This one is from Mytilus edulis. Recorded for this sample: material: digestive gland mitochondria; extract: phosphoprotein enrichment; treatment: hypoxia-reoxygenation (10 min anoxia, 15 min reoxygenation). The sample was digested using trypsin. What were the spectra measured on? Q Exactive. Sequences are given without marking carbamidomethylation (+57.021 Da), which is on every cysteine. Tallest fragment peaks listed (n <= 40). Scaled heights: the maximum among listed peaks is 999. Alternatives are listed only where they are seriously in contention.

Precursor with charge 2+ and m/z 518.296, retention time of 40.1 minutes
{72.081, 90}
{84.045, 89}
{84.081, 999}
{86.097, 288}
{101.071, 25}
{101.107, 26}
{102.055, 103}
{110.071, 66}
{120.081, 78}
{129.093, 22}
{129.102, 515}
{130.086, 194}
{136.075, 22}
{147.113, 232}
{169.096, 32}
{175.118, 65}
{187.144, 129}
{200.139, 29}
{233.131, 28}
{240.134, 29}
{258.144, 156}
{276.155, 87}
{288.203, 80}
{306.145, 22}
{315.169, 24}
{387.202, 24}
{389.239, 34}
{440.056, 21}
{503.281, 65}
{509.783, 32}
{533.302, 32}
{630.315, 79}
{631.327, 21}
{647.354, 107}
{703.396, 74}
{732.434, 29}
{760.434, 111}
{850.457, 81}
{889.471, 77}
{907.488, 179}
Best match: KGFTVNIEK
Confidence: 99%
Not ruled out: none in contention
Mods: none; Elemental formula: C47H78N12O14; Monoisotopic mass: 1034.5760 Da; Explained intensity: 85%; Backbone bonds with an ion: 7 of 8; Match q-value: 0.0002; Protein's organism: Mytilus edulis; Neutral mass: 1034.577 Da
Fragment assignments: 72.08: immonium V, 84.05: immonium E-18, 84.08: immonium K-17, 86.10: immonium L/I, 101.11: a1, 102.06: immonium E, 120.08: immonium F, 129.10: y1-18, 130.09: y1-17, 147.11: y1, 169.10: b2-17, 258.14: y2-18, 276.16: y2, 306.15: internal GFT, 389.24: y3, 503.28: y4, 509.78: prec-17(2+), 533.30: b5, 647.35: b6, 703.40: y6, 732.43: a7, 760.43: b7, 850.46: y7, 889.47: b8, 907.49: y8